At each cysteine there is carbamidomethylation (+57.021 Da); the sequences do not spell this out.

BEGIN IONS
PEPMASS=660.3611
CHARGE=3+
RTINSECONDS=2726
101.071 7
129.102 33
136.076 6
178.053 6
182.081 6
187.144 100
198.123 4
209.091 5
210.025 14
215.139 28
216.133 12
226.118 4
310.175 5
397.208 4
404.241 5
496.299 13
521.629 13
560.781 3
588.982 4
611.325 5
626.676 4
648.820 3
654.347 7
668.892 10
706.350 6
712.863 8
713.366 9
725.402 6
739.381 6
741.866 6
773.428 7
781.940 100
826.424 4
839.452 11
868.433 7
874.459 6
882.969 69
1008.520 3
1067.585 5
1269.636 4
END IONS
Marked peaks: [(101.07, "Q immonium"), (187.14, "a2"), (215.14, "b2"), (496.30, "y4"), (588.98, "y15+++"), (611.33, "y5"), (626.68, "y16+++"), (668.89, "y11++"), (739.38, "y6"), (773.43, "y13-NH3++"), (781.94, "y13++"), (839.45, "y14++"), (874.46, "y15-NH3++"), (882.97, "y15++")]
Interpretation: TLSDPETRVKIQDAHRL 0.90
Modified residues: none
Chemical formula: C84H143N27O28
Monoisotopic mass: 1978.0596 Da
Mass error: +1.0 ppm
From protein: WD repeat-containing protein 1 (WDR1, O75083)
Position in protein: 560-576
Taxon: Homo sapiens
Observed mass: 1978.061 Da
Order not fixed by the main ion series: P5-E6, T7-I11, A14-L17

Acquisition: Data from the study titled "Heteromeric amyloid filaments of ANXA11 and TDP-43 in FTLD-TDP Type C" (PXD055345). The sample was taken from Homo sapiens. Sample conditions: material: prefrontal cortex, sarkosyl-insoluble filament extract; clinical group: FTLD-TDP type C; extract: sarkosyl-insoluble, chymotrypsin digest; fraction: 2. The enzyme used for digestion was chymotrypsin. These are HCD spectra acquired on Q Exactive Plus.